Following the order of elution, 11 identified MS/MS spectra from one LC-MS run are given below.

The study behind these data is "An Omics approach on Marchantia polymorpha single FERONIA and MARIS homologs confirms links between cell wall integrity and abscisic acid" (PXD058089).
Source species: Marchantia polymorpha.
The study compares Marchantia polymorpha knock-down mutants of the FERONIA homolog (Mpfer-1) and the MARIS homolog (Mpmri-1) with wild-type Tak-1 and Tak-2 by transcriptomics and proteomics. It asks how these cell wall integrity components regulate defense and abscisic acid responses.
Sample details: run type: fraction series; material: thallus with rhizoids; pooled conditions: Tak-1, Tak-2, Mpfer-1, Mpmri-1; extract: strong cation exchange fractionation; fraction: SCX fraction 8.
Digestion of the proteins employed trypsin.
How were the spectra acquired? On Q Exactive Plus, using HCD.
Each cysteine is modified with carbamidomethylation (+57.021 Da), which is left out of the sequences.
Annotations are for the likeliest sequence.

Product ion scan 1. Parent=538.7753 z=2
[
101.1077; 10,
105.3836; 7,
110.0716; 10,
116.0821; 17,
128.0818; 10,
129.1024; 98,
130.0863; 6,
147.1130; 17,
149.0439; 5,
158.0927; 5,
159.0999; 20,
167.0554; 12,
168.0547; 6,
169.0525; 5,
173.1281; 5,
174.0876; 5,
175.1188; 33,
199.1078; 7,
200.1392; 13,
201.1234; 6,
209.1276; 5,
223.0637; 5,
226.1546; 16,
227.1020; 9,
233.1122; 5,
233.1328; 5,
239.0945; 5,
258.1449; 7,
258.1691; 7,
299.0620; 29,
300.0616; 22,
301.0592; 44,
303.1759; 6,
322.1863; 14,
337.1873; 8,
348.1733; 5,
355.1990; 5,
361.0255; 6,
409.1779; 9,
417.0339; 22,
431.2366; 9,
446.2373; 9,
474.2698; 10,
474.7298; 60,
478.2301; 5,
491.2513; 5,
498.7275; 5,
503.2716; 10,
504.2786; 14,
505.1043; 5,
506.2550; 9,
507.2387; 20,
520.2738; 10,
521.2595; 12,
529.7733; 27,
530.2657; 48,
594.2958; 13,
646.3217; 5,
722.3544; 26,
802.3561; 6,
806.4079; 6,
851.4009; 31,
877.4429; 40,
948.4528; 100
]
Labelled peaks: 948.4528 -> y7, 474.7298 -> y7(2+), 530.2657 -> precursor-17(2+), 175.1188 -> y1, 851.4009 -> y6, 529.7733 -> precursor-18(2+), 722.3544 -> y5, 226.1546 -> b2, 594.2958 -> y4, 101.1077 -> a1, 227.1020 -> internal-PE, 431.2366 -> y3, 337.1873 -> b3-18, 199.1078 -> internal-PE-28, 303.1759 -> y2, 209.1276 -> b2-17, 355.1990 -> b3, 646.3217 -> b5, 158.0927 -> y1-17
Candidates:
- KPEQYQQR: firm
Calculated monoisotopic mass: 1075.5411 Da
Mass error: -4.6 ppm

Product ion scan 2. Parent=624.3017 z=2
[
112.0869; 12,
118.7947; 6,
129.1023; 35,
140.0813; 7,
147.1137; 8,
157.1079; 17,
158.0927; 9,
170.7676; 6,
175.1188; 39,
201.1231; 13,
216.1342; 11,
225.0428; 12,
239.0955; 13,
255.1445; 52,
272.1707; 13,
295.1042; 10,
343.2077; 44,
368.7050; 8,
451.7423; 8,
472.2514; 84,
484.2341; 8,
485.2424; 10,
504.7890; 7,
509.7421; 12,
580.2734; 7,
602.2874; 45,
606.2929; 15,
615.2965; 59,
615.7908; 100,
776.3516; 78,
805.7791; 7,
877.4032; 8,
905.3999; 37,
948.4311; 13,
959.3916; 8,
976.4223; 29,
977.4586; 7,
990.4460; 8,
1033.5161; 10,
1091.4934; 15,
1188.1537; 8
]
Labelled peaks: 615.7908 -> precursor-17(2+), 472.2514 -> y4, 776.3516 -> b8, 615.2965 -> precursor-18(2+), 255.1445 -> y2-17, 343.2077 -> y3, 175.1188 -> y1, 905.3999 -> b9, 976.4223 -> b10, 157.1079 -> y1-18, 1091.4934 -> y11, 272.1707 -> y2, 948.4311 -> a10, 112.0869 -> Imm-R-17, 158.0927 -> y1-17, 990.4460 -> y10, 877.4032 -> a9
Candidates:
- RTTGTGSDEAPR: firm
Calculated monoisotopic mass: 1246.5902 Da
Mass error: -1.1 ppm

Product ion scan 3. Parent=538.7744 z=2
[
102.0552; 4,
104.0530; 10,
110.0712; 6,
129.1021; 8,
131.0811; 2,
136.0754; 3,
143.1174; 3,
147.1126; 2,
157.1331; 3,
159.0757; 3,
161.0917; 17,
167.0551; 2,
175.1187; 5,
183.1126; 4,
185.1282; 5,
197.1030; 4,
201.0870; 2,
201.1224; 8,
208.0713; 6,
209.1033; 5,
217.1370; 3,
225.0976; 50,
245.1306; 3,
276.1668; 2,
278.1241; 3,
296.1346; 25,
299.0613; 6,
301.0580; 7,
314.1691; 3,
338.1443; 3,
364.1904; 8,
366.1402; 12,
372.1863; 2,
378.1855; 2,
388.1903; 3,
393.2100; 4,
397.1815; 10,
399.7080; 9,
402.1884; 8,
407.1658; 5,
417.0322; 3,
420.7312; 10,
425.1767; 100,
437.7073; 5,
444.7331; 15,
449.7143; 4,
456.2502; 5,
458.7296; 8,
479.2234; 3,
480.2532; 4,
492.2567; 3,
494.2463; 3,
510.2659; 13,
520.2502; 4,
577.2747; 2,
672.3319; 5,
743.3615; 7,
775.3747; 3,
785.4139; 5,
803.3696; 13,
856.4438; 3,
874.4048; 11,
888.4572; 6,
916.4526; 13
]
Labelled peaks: 161.0917 -> y2, 803.3696 -> b6, 916.4526 -> b7, 104.0530 -> Imm-M, 402.1884 -> b6(2+), 458.7296 -> b7(2+), 888.4572 -> a7, 672.3319 -> b5, 102.0552 -> Imm-E, 494.2463 -> b8(2+), 775.3747 -> a6
Candidates:
- RKEEEMLAA: good
Calculated monoisotopic mass: 1075.5332 Da
Mass error: +1.0 ppm

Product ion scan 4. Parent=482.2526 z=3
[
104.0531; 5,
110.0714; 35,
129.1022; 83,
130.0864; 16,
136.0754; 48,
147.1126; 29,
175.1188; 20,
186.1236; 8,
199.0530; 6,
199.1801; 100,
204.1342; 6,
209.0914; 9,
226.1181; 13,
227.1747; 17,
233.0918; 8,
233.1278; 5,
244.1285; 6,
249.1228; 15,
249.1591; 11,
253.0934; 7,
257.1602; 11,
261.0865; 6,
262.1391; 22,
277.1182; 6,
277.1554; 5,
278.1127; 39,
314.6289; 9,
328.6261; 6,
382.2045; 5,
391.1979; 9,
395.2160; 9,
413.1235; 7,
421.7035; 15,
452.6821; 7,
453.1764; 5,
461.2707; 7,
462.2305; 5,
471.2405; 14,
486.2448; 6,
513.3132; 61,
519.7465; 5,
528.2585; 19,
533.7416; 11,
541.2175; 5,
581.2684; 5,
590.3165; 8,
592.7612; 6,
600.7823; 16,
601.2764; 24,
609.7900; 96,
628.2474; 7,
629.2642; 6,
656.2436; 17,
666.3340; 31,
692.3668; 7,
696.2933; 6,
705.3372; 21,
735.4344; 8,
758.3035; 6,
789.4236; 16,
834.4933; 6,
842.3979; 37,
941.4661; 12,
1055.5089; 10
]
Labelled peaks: 199.1801 -> a2, 609.7900 -> y10(2+), 129.1022 -> y1-18, 136.0754 -> Imm-Y, 278.1127 -> internal-YN, 842.3979 -> y7, 110.0714 -> Imm-H, 666.3340 -> y11(2+), 147.1126 -> y1, 601.2764 -> y10-17(2+), 262.1391 -> y2, 705.3372 -> y6, 528.2585 -> b9(2+), 227.1747 -> b2, 600.7823 -> y10-18(2+), 130.0864 -> y1-17, 421.7035 -> y7(2+), 471.2405 -> y8(2+), 941.4661 -> y8, 249.1591 -> internal-IY-28, 1055.5089 -> b9, 391.1979 -> internal-IYN, 590.3165 -> y5, 461.2707 -> y4, 253.0934 -> internal-HD, 244.1285 -> y2-18, 462.2305 -> y8-18(2+), 277.1554 -> internal-IY, 519.7465 -> b9-17(2+)
Candidates:
- IIYNVHDEAKDK: firm
Calculated monoisotopic mass: 1443.7358 Da
Mass error: +0.1 ppm

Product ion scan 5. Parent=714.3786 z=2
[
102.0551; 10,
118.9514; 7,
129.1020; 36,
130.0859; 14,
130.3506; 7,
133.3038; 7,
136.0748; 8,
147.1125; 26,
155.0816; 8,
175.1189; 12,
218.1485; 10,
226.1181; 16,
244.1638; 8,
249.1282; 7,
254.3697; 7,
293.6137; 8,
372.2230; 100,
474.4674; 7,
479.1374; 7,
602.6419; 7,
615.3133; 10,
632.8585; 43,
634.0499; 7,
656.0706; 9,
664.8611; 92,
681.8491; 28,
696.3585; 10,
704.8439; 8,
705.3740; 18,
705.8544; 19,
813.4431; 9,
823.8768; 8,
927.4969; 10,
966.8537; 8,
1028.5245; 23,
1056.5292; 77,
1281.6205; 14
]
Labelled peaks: 372.2230 -> y4, 1056.5292 -> b10, 129.1020 -> y1-18, 147.1125 -> y1, 705.8544 -> precursor-17(2+), 705.3740 -> precursor-18(2+), 226.1181 -> internal-PGA, 130.0859 -> y1-17, 1281.6205 -> b13, 615.3133 -> y7, 102.0551 -> Imm-E, 218.1485 -> y2, 927.4969 -> b9, 813.4431 -> b7, 155.0816 -> internal-PG
Candidates:
- RISVEVEGGEPGAK: good
Calculated monoisotopic mass: 1426.7416 Da
Mass error: +0.7 ppm

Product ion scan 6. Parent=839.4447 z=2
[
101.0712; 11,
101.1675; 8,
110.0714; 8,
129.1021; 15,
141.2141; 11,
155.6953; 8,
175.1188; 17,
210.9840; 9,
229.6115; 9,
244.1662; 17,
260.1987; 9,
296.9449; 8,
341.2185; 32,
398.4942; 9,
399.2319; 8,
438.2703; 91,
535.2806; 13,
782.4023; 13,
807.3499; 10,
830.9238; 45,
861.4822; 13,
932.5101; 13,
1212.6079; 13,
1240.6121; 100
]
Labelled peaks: 1240.6121 -> b11, 438.2703 -> y4, 830.9238 -> precursor-17(2+), 341.2185 -> y3, 244.1662 -> y2, 129.1021 -> y1-18, 535.2806 -> b9(2+), 399.2319 -> b3
Candidates:
- RIEVLEEEAGNPPPK: good
Calculated monoisotopic mass: 1676.8733 Da
Mass error: +0.9 ppm

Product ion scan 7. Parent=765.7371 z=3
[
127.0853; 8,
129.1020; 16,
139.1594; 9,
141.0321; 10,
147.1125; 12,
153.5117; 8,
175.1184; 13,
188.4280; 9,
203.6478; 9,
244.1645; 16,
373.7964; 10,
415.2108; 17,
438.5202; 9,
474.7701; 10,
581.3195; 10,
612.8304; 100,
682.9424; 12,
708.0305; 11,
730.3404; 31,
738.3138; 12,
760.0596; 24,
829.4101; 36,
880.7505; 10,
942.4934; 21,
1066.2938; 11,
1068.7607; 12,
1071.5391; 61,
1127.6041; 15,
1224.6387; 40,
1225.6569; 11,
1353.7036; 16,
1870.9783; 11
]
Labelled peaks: 612.8304 -> y11(2+), 1071.5391 -> b10, 1224.6387 -> y11, 829.4101 -> b8, 730.3404 -> b7, 760.0596 -> precursor-17(3+), 942.4934 -> b9, 415.2108 -> b8(2+), 129.1020 -> y1-18, 244.1645 -> y2, 1353.7036 -> y12, 1127.6041 -> y10, 147.1125 -> y1, 127.0853 -> b2-17(2+)
Candidates:
- RLDSSGNVIEPPKQDTINSPK: good
Calculated monoisotopic mass: 2294.1866 Da
Mass error: +1.2 ppm

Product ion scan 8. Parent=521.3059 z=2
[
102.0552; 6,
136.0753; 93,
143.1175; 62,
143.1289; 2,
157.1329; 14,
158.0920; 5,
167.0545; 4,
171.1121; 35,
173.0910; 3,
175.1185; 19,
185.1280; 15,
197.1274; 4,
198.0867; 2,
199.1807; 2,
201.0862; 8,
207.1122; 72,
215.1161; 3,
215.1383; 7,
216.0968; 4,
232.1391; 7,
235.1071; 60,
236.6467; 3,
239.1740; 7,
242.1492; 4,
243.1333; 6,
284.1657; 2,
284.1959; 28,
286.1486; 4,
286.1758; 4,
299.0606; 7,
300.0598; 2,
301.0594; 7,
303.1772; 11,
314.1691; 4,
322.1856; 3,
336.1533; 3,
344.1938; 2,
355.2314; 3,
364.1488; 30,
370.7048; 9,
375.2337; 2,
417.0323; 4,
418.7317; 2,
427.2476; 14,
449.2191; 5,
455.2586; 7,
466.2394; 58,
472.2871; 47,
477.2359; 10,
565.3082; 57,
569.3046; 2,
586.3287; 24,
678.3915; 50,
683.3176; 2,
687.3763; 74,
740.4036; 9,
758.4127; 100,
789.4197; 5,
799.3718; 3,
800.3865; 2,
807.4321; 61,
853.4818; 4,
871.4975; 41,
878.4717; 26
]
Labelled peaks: 758.4127 -> y7, 687.3763 -> y6, 143.1175 -> a2, 472.2871 -> y4, 871.4975 -> y8, 171.1121 -> b2, 284.1959 -> b3, 586.3287 -> y5, 175.1185 -> y1, 185.1280 -> internal-IA, 157.1329 -> internal-IA-28, 427.2476 -> y8-18(2+), 370.7048 -> y7-18(2+), 740.4036 -> y7-18, 455.2586 -> y4-17, 158.0920 -> y1-17, 286.1758 -> internal-IAT, 216.0968 -> internal-TN, 853.4818 -> y8-18, 355.2314 -> b4, 173.0910 -> internal-AT, 569.3046 -> y5-17, 198.0867 -> internal-TN-18, 375.2337 -> y3, 344.1938 -> y6(2+)
Candidates:
- GIIATNPSLR: firm
Calculated monoisotopic mass: 1040.5978 Da
Mass error: -0.6 ppm
Probably co-isolated: YAELVYAGR (2+), giving 232.1391 -> y2, 235.1071 -> b2, 303.1772 -> y3, 364.1488 -> b3, 466.2394 -> y4, 477.2359 -> b4, 565.3082 -> y5, 678.3915 -> y6, 807.4321 -> y7, 878.4717 -> y8

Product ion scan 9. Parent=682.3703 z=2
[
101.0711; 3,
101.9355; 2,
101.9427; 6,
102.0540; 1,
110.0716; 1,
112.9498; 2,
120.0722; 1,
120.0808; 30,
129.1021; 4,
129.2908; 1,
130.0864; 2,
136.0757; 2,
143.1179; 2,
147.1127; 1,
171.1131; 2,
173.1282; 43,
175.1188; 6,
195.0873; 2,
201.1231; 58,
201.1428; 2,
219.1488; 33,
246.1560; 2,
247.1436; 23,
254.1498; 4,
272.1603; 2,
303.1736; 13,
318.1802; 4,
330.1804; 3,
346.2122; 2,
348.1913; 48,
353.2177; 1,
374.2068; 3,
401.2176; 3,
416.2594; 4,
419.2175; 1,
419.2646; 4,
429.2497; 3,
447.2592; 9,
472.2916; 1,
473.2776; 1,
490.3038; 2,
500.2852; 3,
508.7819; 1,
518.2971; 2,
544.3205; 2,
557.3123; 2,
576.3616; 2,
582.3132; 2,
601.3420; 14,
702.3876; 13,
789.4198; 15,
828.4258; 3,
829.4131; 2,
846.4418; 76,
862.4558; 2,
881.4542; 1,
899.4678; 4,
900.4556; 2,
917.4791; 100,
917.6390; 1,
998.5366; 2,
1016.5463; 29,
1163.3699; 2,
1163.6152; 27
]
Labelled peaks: 917.4791 -> y10, 846.4418 -> y9, 201.1231 -> b2, 348.1913 -> b3, 173.1282 -> a2, 219.1488 -> internal-VF-28, 120.0808 -> Imm-F, 1016.5463 -> y11, 1163.6152 -> y12, 247.1436 -> internal-VF, 789.4198 -> y8, 601.3420 -> y6, 303.1736 -> y3, 702.3876 -> y7, 447.2592 -> b4, 175.1188 -> y1, 899.4678 -> y10-18, 318.1802 -> internal-FVA, 416.2594 -> y4, 419.2646 -> a4, 330.1804 -> b3-18, 828.4258 -> y9-18, 500.2852 -> b5-18, 101.0711 -> Imm-Q, 429.2497 -> b4-18, 171.1131 -> internal-VA, 582.3132 -> y12(2+), 829.4131 -> y9-17, 518.2971 -> b5, 900.4556 -> y10-17, 544.3205 -> y5, 346.2122 -> internal-VFV, 143.1179 -> internal-VA-28, 998.5366 -> y11-18, 246.1560 -> y2, 490.3038 -> a5, 557.3123 -> b6-18, 508.7819 -> y11(2+)
Candidates:
- TVFVAGSTGQIGAR: firm
Calculated monoisotopic mass: 1362.7256 Da
Mass error: +0.4 ppm

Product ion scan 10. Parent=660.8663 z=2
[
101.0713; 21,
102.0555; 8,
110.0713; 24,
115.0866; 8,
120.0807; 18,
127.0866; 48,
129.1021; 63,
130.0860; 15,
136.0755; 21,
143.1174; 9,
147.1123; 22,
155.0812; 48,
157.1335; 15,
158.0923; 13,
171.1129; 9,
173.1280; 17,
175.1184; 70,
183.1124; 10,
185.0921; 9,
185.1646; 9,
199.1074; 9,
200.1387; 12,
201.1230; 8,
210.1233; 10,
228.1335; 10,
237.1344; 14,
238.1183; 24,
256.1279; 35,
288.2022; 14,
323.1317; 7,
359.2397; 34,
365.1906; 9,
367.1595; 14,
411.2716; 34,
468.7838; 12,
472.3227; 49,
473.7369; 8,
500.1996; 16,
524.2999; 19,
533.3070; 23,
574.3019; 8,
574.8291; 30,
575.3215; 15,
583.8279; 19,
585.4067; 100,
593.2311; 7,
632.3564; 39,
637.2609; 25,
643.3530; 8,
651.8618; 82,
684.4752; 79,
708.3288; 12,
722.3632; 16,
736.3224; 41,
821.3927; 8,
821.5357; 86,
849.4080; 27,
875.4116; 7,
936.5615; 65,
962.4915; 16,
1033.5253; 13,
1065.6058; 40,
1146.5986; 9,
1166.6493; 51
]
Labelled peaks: 585.4067 -> y5, 821.5357 -> y7, 651.8618 -> precursor-18(2+), 684.4752 -> y6, 175.1184 -> y1, 936.5615 -> y8, 1166.6493 -> y10, 472.3227 -> y4, 155.0812 -> b2, 127.0866 -> a2, 736.3224 -> b7, 1065.6058 -> y9, 632.3564 -> y11(2+), 256.1279 -> b3, 359.2397 -> y3, 411.2716 -> y7(2+), 574.8291 -> y10-18(2+), 849.4080 -> b8, 637.2609 -> b6, 110.0713 -> Imm-H, 238.1183 -> b3-18, 533.3070 -> y9(2+), 583.8279 -> y10(2+), 524.2999 -> y9-18(2+), 962.4915 -> b9, 500.1996 -> b5, 575.3215 -> y10-17(2+), 237.1344 -> internal-HV, 288.2022 -> y2, 367.1595 -> b4-18, 1033.5253 -> b10, 158.0923 -> y1-17, 468.7838 -> y8(2+), 708.3288 -> a7, 228.1335 -> a3, 199.1074 -> internal-PT, 171.1129 -> internal-PT-28, 102.0555 -> Imm-E
Candidates:
- GPTEDHVILALR: firm
Calculated monoisotopic mass: 1319.7197 Da
Mass error: -1.3 ppm

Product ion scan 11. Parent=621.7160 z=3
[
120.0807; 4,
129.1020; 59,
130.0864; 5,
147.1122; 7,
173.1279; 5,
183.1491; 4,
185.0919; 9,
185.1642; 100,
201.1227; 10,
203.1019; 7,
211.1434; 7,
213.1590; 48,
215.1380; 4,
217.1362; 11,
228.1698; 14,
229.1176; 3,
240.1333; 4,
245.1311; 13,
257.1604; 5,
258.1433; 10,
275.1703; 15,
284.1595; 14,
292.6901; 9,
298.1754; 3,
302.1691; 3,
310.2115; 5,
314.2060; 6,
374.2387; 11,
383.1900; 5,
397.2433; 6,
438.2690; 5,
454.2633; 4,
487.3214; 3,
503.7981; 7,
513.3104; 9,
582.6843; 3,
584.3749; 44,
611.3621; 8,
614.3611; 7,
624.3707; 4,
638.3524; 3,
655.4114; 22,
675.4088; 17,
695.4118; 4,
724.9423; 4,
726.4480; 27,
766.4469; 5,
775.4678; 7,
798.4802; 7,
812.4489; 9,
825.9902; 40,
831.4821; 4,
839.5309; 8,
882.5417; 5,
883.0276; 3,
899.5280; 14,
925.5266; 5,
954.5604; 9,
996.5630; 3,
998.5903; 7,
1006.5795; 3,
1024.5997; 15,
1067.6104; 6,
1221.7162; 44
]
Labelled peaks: 185.1642 -> a2, 129.1020 -> y1-18, 213.1590 -> b2, 584.3749 -> y5, 1221.7162 -> y12, 825.9902 -> y16(2+), 726.4480 -> y7, 655.4114 -> y6, 675.4088 -> y13(2+), 1024.5997 -> b10, 275.1703 -> y2, 228.1698 -> internal-VK, 284.1595 -> internal-TTV-18, 374.2387 -> y3, 201.1227 -> internal-TV, 258.1433 -> y2-17, 954.5604 -> y9, 292.6901 -> y5(2+), 185.0919 -> internal-TT-18, 839.5309 -> y8, 611.3621 -> y12(2+), 775.4678 -> y15(2+), 147.1122 -> y1, 503.7981 -> b10-18(2+), 203.1019 -> internal-TT, 211.1434 -> internal-PL, 314.2060 -> b3, 397.2433 -> b4-18, 257.1604 -> y2-18, 383.1900 -> internal-PGID, 310.2115 -> internal-PLV, 173.1279 -> internal-TV-28, 130.0864 -> y1-17, 438.2690 -> internal-PLVQ, 215.1380 -> internal-LT, 183.1491 -> internal-PL-28, 724.9423 -> y14(2+), 240.1333 -> internal-AAP, 302.1691 -> internal-TTV, 487.3214 -> y4, 229.1176 -> internal-ID
Candidates:
- VLTTVKPGIDIAAPLVQK: firm
Calculated monoisotopic mass: 1862.1241 Da
Mass error: +1.1 ppm